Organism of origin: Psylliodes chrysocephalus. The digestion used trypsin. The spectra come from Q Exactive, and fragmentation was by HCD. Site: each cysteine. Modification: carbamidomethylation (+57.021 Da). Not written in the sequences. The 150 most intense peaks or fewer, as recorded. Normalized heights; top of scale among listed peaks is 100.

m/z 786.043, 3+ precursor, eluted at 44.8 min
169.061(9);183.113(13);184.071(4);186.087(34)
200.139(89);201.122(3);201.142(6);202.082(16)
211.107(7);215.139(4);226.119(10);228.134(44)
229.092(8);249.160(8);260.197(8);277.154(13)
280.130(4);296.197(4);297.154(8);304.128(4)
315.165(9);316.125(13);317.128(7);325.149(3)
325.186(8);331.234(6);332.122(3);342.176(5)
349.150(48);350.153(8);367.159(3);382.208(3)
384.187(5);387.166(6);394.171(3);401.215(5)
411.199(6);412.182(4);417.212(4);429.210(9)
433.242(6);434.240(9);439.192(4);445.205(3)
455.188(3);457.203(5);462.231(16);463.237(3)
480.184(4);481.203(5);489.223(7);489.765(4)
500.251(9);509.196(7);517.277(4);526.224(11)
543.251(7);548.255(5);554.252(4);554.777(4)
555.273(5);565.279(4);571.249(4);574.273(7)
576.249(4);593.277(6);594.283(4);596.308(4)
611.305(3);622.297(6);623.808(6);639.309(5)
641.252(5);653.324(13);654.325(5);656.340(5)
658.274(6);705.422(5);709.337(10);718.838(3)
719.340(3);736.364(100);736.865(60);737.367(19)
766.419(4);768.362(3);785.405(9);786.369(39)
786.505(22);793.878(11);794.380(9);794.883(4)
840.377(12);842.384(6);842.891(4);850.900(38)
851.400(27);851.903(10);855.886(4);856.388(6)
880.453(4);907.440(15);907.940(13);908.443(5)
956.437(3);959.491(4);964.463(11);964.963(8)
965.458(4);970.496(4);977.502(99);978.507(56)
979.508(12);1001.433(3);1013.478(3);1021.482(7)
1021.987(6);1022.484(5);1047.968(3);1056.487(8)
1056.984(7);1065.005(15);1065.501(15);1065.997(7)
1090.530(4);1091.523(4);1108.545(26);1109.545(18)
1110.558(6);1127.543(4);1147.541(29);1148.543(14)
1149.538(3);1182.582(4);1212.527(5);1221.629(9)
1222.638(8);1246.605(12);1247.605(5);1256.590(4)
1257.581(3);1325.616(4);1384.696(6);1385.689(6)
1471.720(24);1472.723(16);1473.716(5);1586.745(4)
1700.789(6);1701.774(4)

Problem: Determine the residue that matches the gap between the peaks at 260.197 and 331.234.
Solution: The gap amounts to 71.037; the matching residue is alanine (A) at residue mass 71.037.

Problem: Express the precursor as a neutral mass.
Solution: Neutral mass: 2355.107 Da; formula: (m/z − 1.00728) × 3.

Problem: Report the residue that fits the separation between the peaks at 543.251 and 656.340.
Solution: For a gap of 113.089, the match is leucine or isoleucine (L/I), with residue mass 113.084.

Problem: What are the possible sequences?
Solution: NLSNNINDPQVGIHMSCMAIK (high)

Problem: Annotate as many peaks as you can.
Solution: 736.364: y13 2+; 200.139: a2; 736.865: y13 2+ isotope; 228.134: b2; 850.900: y15 2+; 1147.541: y10; 851.400: y15 2+ isotope; 1471.720: y13; 737.367: y13 2+ 2nd isotope; 1472.723: y13 isotope; 202.082: internal SN; 907.440: y16 2+; 1065.501: y19 2+ isotope; 1065.005: y19 2+; 1148.543: y10 isotope; 183.113: internal LS-H2O; 316.125: internal SNN; 907.940: y16 2+ isotope; 1246.605: y11; 840.377: y7; 964.463: y17 2+; 526.224: b5-NH3; 793.878: y14 2+; 226.119: internal PQ; 851.903: y15 2+ 2nd isotope; 709.337: y6; 794.380: y14 2+ isotope; 315.165: b3; 429.210: b4; 325.186: internal PQV; 1056.487: y19-NH3 2+; 297.154: b3-H2O; 964.963: y17 2+ isotope; 260.197: y2; 229.092: internal NN; 1021.482: y18 2+; 574.273: y10 2+; 1065.997: y19 2+ 2nd isotope; 211.107: b2-NH3; 543.251: b5; 489.223: y8 2+; 1056.984: y19-NH3 2+ isotope; 842.384: y15-NH3 2+; 201.142: a2 isotope; 331.234: y3; 1700.789: y15; 1021.987: y18 2+ isotope; 411.199: b4-H2O; 623.808: y11 2+; 639.309: b6-NH3; 1022.484: y18 2+ 2nd isotope; 1473.716: y13 2nd isotope; 401.215: a4; 457.203: internal NIND; 656.340: b6; 342.176: internal NNI; 908.443: y16 2+ 2nd isotope; 1247.605: y11 isotope; 842.891: y15-NH3 2+ isotope; 965.458: y17 2+ 2nd isotope; 412.182: b4-NH3; 1090.530: y9; 794.883: y14 2+ 2nd isotope; 1586.745: y14; 184.071: internal SN-H2O; 1149.538: y10 2nd isotope; 455.188: internal NDPQ; 201.122: internal LS; 382.208: internal PQVG

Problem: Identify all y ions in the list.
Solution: y2, y3, y6, y7, y8, y9, y10, y11, y13, y14, y15, y16, y17, y18 and y19.